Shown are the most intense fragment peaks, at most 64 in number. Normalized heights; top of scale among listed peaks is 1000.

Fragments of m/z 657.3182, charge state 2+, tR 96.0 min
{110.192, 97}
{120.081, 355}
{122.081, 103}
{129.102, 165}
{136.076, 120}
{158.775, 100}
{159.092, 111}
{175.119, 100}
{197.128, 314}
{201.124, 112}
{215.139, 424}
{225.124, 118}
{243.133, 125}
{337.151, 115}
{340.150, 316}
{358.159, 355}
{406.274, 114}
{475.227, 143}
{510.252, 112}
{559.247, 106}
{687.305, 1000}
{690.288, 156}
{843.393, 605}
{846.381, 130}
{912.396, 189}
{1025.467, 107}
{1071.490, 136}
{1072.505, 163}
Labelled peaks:
- 175.119: y1 +R
- 475.227: y4 +ENG
- 687.305: y6 +PD
- 843.393: y8 +GV
- 1071.490: y10 +DI
- 243.133: b2 +EI
- 358.159: b3 +D
- 225.124: b2-H2O
- 340.150: b3-H2O
- 510.252: b5-H2O
- 215.139: a2
- 197.128: int(VP)
Candidate sequences:
* EIDIGVPDENGR | 99%
PTMs: none; Chemical formula: C54H88N16O22; Calculated monoisotopic mass: 1312.6259 Da; Share of listed intensity explained: 63%; Cleavages seen: 6 of 11; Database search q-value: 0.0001; Observed mass: 1312.622 Da; Order not shown by the fragments: E1-I2, G5-V6, P7-D8, E9-G11

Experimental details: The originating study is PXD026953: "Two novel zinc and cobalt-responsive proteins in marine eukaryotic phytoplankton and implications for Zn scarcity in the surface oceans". Sample details: organism: Thalassiosira pseudonana; strain: CCMP1335; material: whole cells; treatment: zinc added (no cobalt); time: log phase; medium: EDTA-buffered trace metal seawater medium. Proteolysis: trypsin. Run on Q Exactive.